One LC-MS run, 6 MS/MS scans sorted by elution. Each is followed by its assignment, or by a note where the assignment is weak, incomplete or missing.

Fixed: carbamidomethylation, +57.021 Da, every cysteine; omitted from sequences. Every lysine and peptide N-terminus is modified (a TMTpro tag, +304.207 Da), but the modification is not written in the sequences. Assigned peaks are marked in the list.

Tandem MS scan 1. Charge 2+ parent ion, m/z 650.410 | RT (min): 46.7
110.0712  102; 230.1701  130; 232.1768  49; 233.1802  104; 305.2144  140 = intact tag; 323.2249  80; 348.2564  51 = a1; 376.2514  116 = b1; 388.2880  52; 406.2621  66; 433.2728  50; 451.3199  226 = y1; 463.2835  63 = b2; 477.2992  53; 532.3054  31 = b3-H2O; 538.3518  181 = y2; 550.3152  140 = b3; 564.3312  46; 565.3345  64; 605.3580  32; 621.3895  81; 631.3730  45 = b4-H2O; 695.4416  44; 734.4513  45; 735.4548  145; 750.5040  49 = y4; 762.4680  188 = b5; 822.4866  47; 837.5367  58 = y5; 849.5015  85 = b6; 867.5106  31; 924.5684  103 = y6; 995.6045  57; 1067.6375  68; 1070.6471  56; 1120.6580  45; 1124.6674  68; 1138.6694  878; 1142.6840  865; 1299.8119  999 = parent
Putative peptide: ASSVLSK - medium, 75%

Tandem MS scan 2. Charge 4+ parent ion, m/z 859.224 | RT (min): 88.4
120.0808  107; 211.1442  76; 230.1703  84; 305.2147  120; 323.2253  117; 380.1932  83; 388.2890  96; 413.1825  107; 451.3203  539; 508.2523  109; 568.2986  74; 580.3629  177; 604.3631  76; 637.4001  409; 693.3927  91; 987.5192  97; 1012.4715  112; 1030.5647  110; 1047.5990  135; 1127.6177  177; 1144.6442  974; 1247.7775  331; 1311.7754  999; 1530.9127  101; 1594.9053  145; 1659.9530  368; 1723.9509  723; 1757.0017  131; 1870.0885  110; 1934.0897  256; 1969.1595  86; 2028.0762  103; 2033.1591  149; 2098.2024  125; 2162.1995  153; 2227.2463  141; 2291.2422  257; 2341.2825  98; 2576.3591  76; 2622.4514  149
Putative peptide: unidentified

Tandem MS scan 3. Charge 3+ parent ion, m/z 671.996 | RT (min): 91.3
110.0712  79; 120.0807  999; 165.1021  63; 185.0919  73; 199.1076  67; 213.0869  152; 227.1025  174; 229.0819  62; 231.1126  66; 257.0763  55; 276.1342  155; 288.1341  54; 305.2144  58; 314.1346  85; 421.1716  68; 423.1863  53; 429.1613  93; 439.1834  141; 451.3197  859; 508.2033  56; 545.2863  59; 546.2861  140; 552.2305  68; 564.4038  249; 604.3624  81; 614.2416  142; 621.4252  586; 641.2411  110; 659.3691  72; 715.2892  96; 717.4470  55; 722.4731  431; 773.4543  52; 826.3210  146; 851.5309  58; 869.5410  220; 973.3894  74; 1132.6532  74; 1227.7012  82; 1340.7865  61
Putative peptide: none found

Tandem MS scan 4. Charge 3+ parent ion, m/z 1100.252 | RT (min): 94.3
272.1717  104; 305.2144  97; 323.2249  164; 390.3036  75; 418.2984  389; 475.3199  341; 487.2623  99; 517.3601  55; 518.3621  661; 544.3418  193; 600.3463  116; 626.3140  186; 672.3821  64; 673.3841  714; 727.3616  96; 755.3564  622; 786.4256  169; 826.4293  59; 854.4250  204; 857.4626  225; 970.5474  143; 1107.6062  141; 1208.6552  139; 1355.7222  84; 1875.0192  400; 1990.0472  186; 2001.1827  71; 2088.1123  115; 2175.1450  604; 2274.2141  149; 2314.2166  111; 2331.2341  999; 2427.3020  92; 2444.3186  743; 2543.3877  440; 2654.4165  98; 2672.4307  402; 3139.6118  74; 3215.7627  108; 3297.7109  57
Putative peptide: no reliable match

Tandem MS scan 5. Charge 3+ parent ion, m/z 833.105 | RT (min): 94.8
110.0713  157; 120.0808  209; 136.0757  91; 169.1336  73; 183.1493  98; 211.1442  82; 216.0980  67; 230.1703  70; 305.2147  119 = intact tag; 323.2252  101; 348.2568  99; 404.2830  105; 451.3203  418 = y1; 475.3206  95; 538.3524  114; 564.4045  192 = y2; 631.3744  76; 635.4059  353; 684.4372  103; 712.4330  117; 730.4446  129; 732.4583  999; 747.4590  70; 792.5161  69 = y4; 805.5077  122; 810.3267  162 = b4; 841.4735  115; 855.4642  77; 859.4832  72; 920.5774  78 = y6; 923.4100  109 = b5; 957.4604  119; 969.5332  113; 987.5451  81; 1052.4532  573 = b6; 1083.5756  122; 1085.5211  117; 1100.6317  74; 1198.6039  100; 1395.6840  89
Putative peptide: DDCDLEPVSELGADLLK - fairly high, 90%
Residues whose order the peaks leave open: D1-D4, P7-L11, G12-A13, D14-L15

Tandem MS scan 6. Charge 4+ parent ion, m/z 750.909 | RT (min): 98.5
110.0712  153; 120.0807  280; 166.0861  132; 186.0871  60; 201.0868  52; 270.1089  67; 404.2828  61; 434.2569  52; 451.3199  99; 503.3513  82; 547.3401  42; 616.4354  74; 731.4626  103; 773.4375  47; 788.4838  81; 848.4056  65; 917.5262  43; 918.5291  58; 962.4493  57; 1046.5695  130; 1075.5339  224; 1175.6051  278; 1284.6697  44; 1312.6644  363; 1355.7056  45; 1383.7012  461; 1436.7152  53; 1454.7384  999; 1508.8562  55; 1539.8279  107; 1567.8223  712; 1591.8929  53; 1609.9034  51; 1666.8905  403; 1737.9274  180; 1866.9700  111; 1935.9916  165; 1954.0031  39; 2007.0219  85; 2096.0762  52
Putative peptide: not identified

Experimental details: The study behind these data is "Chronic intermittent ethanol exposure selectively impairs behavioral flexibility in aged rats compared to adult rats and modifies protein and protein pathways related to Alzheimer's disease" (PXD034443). The sample material stems from Rattus norvegicus. Experimental condition: material: hippocampus; time: aged (70 weeks old at start); tmt mix: ethanol gavage and water gavage rats; fraction: 13. The digesting enzyme was trypsin. Instrument | Q Exactive HF.